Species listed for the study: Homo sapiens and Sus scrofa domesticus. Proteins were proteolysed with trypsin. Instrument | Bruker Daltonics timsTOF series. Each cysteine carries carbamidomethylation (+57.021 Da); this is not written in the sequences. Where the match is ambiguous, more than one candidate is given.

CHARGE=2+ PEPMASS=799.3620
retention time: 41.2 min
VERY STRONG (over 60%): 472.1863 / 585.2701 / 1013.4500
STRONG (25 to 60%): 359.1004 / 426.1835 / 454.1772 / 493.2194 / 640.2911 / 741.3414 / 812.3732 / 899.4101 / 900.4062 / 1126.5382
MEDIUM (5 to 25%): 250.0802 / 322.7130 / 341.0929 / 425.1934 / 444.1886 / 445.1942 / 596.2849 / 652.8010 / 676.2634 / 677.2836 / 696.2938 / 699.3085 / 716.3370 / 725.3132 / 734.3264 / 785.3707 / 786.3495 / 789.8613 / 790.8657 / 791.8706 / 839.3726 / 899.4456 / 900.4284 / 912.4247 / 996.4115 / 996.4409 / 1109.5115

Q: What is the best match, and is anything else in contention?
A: [-17.0265]-QCSIINSATFSACR
Certainty: 99%

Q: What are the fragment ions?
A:
341.0929,b3-H2O
359.1004,b3
444.1886,a4
454.1772,b4-H2O
472.1863,b4
493.2194,y4
585.2701,b5
640.2911,y5
699.3085,b6
741.3414,y6
786.3495,b7
812.3732,y7
839.3726,b8-H2O
899.4101,y8
900.4062,y8 isotope
996.4115,y9-NH3
1013.4500,y9
1109.5115,y10-NH3
1126.5382,y10